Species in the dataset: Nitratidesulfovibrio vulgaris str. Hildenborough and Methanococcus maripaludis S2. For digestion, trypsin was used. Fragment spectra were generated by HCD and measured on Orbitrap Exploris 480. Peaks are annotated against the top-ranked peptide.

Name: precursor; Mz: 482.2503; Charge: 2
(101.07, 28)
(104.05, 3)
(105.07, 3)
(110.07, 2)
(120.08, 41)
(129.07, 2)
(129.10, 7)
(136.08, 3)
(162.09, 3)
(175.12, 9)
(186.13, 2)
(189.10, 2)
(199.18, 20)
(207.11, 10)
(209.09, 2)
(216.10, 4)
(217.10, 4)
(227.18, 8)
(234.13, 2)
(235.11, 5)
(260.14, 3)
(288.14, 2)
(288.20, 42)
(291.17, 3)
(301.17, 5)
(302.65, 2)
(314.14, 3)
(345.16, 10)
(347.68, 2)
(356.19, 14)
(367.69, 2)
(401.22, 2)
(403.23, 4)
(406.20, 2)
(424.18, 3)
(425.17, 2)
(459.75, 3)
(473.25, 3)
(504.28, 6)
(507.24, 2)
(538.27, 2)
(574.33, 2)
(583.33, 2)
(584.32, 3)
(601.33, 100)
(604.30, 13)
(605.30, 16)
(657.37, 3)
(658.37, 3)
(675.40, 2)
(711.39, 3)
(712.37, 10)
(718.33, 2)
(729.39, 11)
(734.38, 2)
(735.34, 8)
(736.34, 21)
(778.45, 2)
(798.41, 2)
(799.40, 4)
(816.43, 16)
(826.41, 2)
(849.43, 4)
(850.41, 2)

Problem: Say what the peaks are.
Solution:
- y1, 175.12
- y2, 288.20
- y3, 403.23
- y4, 504.28
- y5, 601.33
- y5++, 301.17
- y6, 729.39
- y7, 816.43
- b2, 235.11
- y5-H2O, 583.33
- y6-H2O, 711.39
- y6-NH3, 712.37
- y6-H2O++, 356.19
- y7-H2O, 798.41
- y7-NH3, 799.40
- b2-H2O, 217.10
- b3-H2O, 345.16
- a2, 207.11
- internal-SQ, 216.10
- internal-PTD, 314.14
- imm. Q, 101.07
- imm. F, 120.08

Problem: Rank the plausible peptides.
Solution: FSQPTDLR
How sure: 99%